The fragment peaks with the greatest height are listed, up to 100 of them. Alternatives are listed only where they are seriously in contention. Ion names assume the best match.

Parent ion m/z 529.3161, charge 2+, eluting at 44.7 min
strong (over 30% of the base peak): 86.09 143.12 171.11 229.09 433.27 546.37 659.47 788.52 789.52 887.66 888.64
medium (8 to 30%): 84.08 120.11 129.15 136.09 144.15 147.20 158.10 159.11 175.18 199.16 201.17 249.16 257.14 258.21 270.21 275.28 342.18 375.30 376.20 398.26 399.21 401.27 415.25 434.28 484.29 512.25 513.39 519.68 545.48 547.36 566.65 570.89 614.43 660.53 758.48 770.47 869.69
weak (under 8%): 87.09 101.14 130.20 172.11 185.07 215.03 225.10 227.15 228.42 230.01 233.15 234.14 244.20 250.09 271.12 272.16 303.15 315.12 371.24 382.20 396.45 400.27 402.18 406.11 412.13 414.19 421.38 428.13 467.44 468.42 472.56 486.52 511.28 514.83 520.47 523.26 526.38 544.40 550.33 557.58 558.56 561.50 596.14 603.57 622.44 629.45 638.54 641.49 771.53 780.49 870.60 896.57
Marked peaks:
147.20 → y1+ +K
275.28 → y2+ +Q
376.20 → y3+ +T
433.27 → y4+ +G
546.37 → y5+ +L
659.47 → y6+ +L
788.52 → y7+ +E
887.66 → y8+ +V
171.11 → b2+ +AV
270.21 → b3+ +V
399.21 → b4+ +E
512.25 → b5+ +L
129.15 → y1-H2O+
257.14 → y2-H2O+
258.21 → y2-NH3+
415.25 → y4-H2O+
641.49 → y6-H2O+
770.47 → y7-H2O+
143.12 → a2+
371.24 → a4+
86.09 → L/I immonium
434.28 → y4+ 13C
547.36 → y5+ 13C
660.53 → y6+ 13C
789.52 → y7+ 13C
888.64 → y8+ 13C
Best match: AVVELLGTQK
Confidence: 99%
Calculated mass: 1056.6179 Da; Intensity explained: 56%; Protein: CLU central domain-containing protein (TGME49_298010, S8FEI7); Residues: 2204-2213

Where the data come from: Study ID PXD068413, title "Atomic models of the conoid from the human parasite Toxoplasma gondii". The specimen is from Toxoplasma gondii. Digested with trypsin. Data acquired on Orbitrap Eclipse. Fragments were measured at unit resolution, so match them within 0.5 m/z.